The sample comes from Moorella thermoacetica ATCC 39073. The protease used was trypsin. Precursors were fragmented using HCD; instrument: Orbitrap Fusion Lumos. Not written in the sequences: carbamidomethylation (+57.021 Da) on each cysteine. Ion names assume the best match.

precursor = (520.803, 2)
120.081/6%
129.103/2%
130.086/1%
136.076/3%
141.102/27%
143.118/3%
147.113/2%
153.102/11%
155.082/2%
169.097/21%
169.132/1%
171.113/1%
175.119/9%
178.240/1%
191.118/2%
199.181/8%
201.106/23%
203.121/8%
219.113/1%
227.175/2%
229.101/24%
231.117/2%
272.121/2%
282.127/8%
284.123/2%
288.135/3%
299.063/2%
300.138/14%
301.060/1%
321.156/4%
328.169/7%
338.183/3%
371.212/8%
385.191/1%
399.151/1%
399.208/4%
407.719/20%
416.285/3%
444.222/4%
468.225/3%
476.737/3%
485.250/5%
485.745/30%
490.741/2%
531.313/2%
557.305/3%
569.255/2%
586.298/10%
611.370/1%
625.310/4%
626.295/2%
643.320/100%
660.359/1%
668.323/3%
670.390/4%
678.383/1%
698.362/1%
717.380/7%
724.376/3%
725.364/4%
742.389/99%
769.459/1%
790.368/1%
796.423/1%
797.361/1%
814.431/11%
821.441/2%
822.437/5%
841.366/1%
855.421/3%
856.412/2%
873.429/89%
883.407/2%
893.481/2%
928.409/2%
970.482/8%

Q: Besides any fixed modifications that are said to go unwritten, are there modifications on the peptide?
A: Modifications to report: none.

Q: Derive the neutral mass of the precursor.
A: 1039.591 Da, from (m/z − 1.00728) × 2.

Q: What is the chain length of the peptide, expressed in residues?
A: It contains 10 residues.

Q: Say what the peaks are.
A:
y1 147.113
y4 416.285
y5 531.313
y6 660.359
y7 717.380
y8 814.431
y8++ 407.719
b2 227.175
y1-H2O 129.103
y1-NH3 130.086
y8-H2O 796.423
y8-NH3++ 399.208
a2 199.181
int PGE 284.123
int PGED 399.151
int PGEDGL 569.255

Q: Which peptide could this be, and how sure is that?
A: LLPGEDGLVK
P(correct): 99%
Likely co-fragmented peptide: APMVGTFYR (2+, m/z 521.26): b2 169.097, y1 175.119, b3 300.138, y2 338.183, y3 485.250, y4 586.298, y5 643.320, y6 742.389, y7 873.429, y8 970.482